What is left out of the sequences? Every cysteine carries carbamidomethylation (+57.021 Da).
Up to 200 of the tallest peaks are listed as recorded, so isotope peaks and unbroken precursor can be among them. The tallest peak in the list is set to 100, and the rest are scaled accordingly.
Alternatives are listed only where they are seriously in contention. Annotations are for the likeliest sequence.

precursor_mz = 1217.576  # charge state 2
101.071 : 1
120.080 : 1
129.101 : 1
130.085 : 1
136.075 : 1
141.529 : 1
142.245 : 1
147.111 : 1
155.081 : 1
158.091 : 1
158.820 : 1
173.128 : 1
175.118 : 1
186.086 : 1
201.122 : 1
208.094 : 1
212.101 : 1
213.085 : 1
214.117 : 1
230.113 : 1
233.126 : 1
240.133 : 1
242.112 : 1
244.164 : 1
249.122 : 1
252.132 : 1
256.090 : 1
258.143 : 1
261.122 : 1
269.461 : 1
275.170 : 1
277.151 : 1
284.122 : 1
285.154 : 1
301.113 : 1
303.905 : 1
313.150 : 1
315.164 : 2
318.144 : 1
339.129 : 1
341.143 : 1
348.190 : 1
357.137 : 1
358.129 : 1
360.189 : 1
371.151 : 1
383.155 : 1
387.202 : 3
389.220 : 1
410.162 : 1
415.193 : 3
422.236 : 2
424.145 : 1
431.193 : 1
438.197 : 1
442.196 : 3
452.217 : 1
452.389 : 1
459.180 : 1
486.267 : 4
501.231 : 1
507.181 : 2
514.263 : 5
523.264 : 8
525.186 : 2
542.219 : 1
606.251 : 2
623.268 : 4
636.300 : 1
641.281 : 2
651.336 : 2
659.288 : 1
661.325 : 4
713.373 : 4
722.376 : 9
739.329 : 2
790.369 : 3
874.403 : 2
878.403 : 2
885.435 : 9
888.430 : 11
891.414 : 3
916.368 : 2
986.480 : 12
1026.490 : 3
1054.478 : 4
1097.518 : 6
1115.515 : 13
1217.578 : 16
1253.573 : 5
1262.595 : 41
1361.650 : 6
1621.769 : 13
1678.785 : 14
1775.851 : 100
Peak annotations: 147.111 = y1 +K | 275.170 = y2 +Q | 422.236 = y3 +F | 651.336 = y5 +QT | 722.376 = y6 +A | 885.435 = y7 +Y | 986.480 = y8 +T | 1115.515 = y9 +E | 1262.595 = y10 +F | 1361.650 = y11 +V | 1621.769 = y13 +PY | 1678.785 = y14 +G | 1775.851 = y15 +P | 888.430 = y15^2 | 201.122 = b2 +TV | 315.164 = b3 +N | 501.231 = b5 +AD | 659.288 = b7 +GT | 129.101 = y1-18 | 130.085 = y1-17 | 258.143 = y2-17 | 1097.518 = y9-18 | 641.281 = b7-18 | 739.329 = b8-17 | 173.128 = a2 | 155.081 = int PG | 158.091 = int NA-28 | 186.086 = int NA | 212.101 = int QT-18 | 214.117 = int VN | 230.113 = int QT | 233.126 = int PY-28 | 249.122 = int TF | 252.132 = int PGP | 261.122 = int PY | 285.154 = int VNA | 301.113 = int NAD | 313.150 = int GTPG | 358.129 = int NADG | 360.189 = int PYV | 371.151 = int DGTP | 415.193 = int PGPY | 514.263 = int PGPYV | 636.300 = int PYVFE | 661.325 = int PGPYVF | 101.071 = immonium Q | 120.080 = immonium F | 136.075 = immonium Y
Candidate: TVNADGTPGPYVFETYAQTFQK (confidence 99%)
Mods: none
Intensity explained: 76%

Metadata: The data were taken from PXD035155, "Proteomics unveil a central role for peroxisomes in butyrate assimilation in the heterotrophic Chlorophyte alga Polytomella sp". This one is from Polytomella sp. SAG 198.80. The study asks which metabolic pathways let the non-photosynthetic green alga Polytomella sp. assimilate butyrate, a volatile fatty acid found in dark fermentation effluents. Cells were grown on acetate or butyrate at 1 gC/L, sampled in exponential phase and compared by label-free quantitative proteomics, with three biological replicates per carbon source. Sample conditions: strain: SAG 198.80; material: cells; medium: HAP medium with acetate (1 gC/L); time: exponential growth phase. The digestion used trypsin. Mass spectrometer used: Q Exactive HF.